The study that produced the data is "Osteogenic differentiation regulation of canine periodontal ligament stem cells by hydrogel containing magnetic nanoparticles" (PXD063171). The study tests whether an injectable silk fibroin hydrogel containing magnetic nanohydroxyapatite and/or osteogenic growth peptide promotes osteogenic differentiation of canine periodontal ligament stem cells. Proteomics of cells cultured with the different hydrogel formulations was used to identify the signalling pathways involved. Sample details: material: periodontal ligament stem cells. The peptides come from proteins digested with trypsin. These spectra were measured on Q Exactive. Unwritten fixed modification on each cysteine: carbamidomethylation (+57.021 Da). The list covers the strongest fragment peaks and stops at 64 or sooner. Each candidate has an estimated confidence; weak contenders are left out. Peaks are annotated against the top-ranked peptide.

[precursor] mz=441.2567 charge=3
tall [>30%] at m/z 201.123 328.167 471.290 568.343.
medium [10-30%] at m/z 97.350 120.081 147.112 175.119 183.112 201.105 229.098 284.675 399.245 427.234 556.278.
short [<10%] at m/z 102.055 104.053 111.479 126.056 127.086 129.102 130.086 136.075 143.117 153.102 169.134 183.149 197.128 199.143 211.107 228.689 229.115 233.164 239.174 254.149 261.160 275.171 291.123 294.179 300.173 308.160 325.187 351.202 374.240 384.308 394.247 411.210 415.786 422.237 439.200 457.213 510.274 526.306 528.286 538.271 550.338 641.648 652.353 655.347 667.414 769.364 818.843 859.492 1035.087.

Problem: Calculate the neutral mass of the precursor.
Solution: Evaluating 3 × (m/z − 1.00728) gives 1320.748 Da.

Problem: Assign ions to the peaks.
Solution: [(568.34, "y6+"), (328.17, "int VPM"), (471.29, "y5+"), (201.12, "a2+"), (284.68, "y6++"), (229.10, "int PM"), (427.23, "int VPMV"), (556.28, "b5+"), (147.11, "y1+"), (201.11, "int PM-CO"), (308.16, "b3-H2O+"), (457.21, "b4+"), (129.10, "y1-H2O+"), (538.27, "b5-H2O+"), (169.13, "int VP-CO"), (275.17, "y3+"), (667.41, "y7+"), (439.20, "b4-H2O+"), (422.24, "int PPVGA"), (102.06, "a1+"), (655.35, "b6+"), (197.13, "int VP"), (254.15, "int PVG"), (528.29, "a5+"), (374.24, "y4+"), (130.09, "y1-NH3+"), (199.14, "int VV"), (294.18, "int VPP"), (325.19, "int PVGA"), (229.12, "b2+"), (526.31, "int PMVVV"), (104.05, "Imm-M"), (351.20, "int PPVG"), (211.11, "b2-H2O+")]

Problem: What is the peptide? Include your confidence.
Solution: EVPMVVVPPVGAK (very strong, 99%)

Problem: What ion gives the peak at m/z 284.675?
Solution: The ion at m/z 284.675 is y6++, corresponding to the last 6 residues (PPVGAK), charge 2+.